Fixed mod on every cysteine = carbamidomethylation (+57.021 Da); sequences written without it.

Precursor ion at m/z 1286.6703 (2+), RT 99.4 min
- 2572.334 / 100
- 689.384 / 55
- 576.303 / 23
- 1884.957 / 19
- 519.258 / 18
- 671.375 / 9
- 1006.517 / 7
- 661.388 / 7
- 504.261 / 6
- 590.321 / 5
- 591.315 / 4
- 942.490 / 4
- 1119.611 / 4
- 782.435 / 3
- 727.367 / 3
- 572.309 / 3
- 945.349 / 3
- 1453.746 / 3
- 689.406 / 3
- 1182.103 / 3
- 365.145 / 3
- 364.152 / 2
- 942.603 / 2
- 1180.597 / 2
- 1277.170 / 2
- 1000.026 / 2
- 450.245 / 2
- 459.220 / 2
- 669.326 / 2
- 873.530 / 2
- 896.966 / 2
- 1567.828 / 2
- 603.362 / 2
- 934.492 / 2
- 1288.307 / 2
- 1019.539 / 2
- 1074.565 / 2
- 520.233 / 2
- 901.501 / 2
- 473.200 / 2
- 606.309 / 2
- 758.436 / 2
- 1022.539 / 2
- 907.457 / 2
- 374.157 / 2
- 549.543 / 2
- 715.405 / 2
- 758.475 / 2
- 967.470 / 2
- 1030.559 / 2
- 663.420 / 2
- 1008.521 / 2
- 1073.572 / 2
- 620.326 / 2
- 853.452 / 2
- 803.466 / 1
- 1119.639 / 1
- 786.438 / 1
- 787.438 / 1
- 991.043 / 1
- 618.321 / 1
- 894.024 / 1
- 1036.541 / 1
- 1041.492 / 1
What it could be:
* IVSEFIPGYIPYYLADLVPM[+15.9949]QK (90%)
PTMs: oxidation on M20
Formula: C124H186N24O33S
Theoretical neutral mass: 2571.3335 Da
Neutral mass: 2571.326 Da
Residues whose order the peaks leave open: I1-V2, S3-F5, G8-Y9, P11-Y13, L14-L17, P19-K22
Peak labels: 364.152 internal-SEF, 519.258 y4, 576.303 b5, 618.321 y5, 661.388 a6, 671.375 b6-H2O, 689.384 b6, 727.367 y12^2+, 782.435 y7-CH4SO, 786.438 b7, 787.438 b7 iso1, 942.490 y16^2+, 1006.517 b9, 1030.559 y9, 1119.611 b10, 1180.597 y20^2+, 1453.746 y12, 2572.334 parent

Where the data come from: Proteolysis was carried out with trypsin. The instrument was timsTOF Pro.